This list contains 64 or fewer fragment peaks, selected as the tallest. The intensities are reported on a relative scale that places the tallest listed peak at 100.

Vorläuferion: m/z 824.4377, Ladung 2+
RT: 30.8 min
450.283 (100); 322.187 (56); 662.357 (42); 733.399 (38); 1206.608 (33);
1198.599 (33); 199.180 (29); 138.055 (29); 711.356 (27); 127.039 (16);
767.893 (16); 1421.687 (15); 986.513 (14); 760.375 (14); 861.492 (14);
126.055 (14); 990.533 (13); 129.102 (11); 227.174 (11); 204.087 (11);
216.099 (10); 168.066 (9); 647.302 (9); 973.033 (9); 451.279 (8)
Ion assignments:
  450.283 y3
  662.357 y5
  733.399 y6
  861.492 y7
  990.533 y8
  1206.608 y10
  1421.687 y12
  711.356 y12²⁺
  767.893 y13²⁺
  227.174 b2
  986.513 b9
  1198.599 b11
  129.102 y1-H2O
  199.180 a2
  216.099 int(SQ)
Candidate peptides:
#1 ILSQSEEKAPDFRK, probability 0.99
Chemical formula: C72H118N20O24
Share of listed intensity explained: 70%
Backbone bonds with an ion: 8 of 13
Residues the ladder does not order: S3-Q4, S5-E6, P10-D11, F12-K14

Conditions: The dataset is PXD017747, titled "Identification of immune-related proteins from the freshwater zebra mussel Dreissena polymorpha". The sample material stems from Dreissena polymorpha. Cleaved with trypsin. The experiment used Q Exactive HF as its mass spectrometer.